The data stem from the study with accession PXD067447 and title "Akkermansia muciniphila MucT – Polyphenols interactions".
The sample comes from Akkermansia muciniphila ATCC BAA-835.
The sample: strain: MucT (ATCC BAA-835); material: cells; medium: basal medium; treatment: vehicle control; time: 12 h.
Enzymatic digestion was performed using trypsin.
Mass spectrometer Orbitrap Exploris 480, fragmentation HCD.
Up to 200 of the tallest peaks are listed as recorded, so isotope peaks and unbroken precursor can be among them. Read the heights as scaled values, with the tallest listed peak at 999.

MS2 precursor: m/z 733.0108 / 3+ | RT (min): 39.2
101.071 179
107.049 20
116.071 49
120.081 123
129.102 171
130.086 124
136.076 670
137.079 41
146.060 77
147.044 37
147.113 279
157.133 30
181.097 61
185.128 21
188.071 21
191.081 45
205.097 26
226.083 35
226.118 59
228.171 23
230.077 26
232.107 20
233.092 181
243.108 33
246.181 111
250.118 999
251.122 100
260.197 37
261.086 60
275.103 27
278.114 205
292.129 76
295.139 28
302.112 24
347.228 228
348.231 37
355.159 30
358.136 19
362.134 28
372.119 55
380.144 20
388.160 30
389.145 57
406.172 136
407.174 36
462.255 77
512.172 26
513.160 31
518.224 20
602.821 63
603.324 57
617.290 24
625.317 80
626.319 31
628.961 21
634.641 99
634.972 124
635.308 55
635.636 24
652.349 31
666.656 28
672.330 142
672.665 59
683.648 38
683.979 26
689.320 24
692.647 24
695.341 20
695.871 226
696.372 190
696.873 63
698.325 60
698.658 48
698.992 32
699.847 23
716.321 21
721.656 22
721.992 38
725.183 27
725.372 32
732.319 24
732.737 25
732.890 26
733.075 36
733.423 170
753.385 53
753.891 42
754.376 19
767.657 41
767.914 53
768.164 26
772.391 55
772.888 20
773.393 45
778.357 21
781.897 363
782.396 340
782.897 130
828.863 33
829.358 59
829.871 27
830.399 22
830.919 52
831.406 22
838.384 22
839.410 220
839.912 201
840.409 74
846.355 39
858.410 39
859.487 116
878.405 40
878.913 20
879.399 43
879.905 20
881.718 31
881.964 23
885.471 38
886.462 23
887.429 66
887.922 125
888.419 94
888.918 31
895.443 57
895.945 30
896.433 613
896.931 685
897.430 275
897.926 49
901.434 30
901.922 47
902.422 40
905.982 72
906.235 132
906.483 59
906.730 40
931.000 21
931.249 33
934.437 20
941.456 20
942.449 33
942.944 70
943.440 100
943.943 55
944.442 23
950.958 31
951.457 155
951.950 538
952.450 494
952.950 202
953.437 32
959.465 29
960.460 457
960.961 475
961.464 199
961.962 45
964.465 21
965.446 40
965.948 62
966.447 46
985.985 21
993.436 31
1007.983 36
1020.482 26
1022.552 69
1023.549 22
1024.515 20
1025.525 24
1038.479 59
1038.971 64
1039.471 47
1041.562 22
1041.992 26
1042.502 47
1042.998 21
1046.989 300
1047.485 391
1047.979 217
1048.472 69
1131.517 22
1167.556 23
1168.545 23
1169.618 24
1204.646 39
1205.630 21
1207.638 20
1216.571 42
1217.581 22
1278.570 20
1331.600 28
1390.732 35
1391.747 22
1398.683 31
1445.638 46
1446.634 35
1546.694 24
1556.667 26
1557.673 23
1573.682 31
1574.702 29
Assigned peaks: 147.11 [y(1) +K] | 246.18 [y(2) +V] | 347.23 [y(3) +T] | 462.26 [y(4) +D] | 625.32 [y(5) +Y] | 772.39 [y(6) +F] | 885.47 [y(7) +L] | 1204.65 [y(9) +YR] | 602.82 [y(9)²⁺] | 652.35 [y(10)²⁺ +V] | 1390.73 [y(11) +S] | 695.87 [y(11)²⁺] | 753.39 [y(12)²⁺ +D] | 781.90 [y(13)²⁺ +G] | 839.41 [y(14)²⁺ +D] | 896.43 [y(15)²⁺ +N] | 960.46 [y(16)²⁺ +Q] | 1041.99 [y(17)²⁺ +Y] | 278.11 [b(2) +NY] | 406.17 [b(3) +Q] | 129.10 [y(1)-H2O] | 130.09 [y(1)-NH3] | 228.17 [y(2)-H2O] | 754.38 [y(6)-H2O] | 830.40 [y(14)-H2O²⁺] | 887.43 [y(15)-H2O²⁺] | 887.92 [y(15)-NH3²⁺] | 951.46 [y(16)-H2O²⁺] | 951.95 [y(16)-NH3²⁺] | 261.09 [b(2)-NH3] | 388.16 [b(3)-H2O] | 389.15 [b(3)-NH3] | 250.12 [a(2)] | 230.08 [internal-ND] | 243.11 [internal-QN] | 292.13 [internal-YQ] | 358.14 [internal-QND] | 362.13 [internal-YDT-H2O] | 380.14 [internal-YDT] | 101.07 [imm. Q] | 120.08 [imm. F] | 136.08 [imm. Y] | 137.08 [imm. Y+i] | 251.12 [a(2)+i] | 348.23 [y(3)+i] | 407.17 [b(3)+i] | 603.32 [y(9)²⁺+i] | 626.32 [y(5)+i] | 696.37 [y(11)²⁺+i] | 696.87 [y(11)²⁺+2i] | 753.89 [y(12)²⁺+i] | 773.39 [y(6)+i] | 782.40 [y(13)²⁺+i] | 782.90 [y(13)²⁺+2i] | 839.91 [y(14)²⁺+i] | 840.41 [y(14)²⁺+2i] | 888.42 [y(15)-NH3²⁺+i] | 888.92 [y(15)-NH3²⁺+2i] | 896.93 [y(15)²⁺+i] | 897.43 [y(15)²⁺+2i] | 897.93 [y(15)²⁺+3i] | 952.45 [y(16)-NH3²⁺+i] | 952.95 [y(16)-NH3²⁺+2i] | 960.96 [y(16)²⁺+i] | 961.46 [y(16)²⁺+2i] | 961.96 [y(16)²⁺+3i] | 1042.50 [y(17)²⁺+i] | 1043.00 [y(17)²⁺+2i] | 1391.75 [y(11)+i]
Candidate: NYQNDGDSVYRLFYDTVK 0.99
Error: -0.8 ppm
Bond coverage: 16 of 17
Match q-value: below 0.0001
Protein: succinate dehydrogenase (Amuc_0985, B2UQS9)
Species: Akkermansia muciniphila
Precursor neutral mass: 2196.011 Da
Order not shown by the fragments: Y10-R11
Likely interfering peptide: LAPQEYVDNFYGDVKAEIK, charge 3, m/z 733.71; its peaks: 185.13 [b(2)] | 260.20 [y(2)] | 859.49 [y(8)] | 1022.55 [y(9)] | 1169.62 [y(10)] | 1398.68 [y(12)]